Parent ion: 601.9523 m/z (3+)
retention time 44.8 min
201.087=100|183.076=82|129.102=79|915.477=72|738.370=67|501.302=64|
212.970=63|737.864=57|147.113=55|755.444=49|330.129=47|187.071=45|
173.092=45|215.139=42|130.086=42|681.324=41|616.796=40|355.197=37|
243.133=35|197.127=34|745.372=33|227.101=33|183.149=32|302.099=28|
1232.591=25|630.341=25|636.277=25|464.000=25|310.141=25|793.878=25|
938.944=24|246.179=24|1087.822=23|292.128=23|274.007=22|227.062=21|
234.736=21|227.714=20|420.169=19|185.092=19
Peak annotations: b2 at 201.087, b2-H2O at 183.076, y1-H2O at 129.102, y8 at 915.477, y13++ 13C at 738.370, y4 at 501.302, y13++ at 737.864, y1 at 147.113, b3 at 330.129, EG internal at 187.071, a2 at 173.092, EL-CO internal at 215.139, y1-NH3 at 130.086, y12++ at 681.324, y11++ at 616.796, PEK internal at 355.197, EL internal at 243.133, y6 at 745.372, EP internal at 227.101, y11 at 1232.591, y5 at 630.341, y14-NH3++ at 793.878
Best match: (ac)-SAELETSEGLDEPEKK, confident, 99%
Elemental formula: C75H122N18O33
Precursor error: -3.9 ppm
Matched intensity: 69%
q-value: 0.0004
From protein: heme oxygenase (biliverdin-producing) (HMOX2, F1MTY9)
Position in protein: 22-37
Observed mass: 1802.835 Da

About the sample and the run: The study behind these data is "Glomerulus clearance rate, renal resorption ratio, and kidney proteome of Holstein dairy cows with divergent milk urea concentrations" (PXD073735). The sample analysed here came from Bos taurus. The sample: strain: German Holstein; material: kidney cortex and medulla; medium: total mixed ration, 15% crude protein. The sample was digested using trypsin. MS instrument: Q Exactive HF.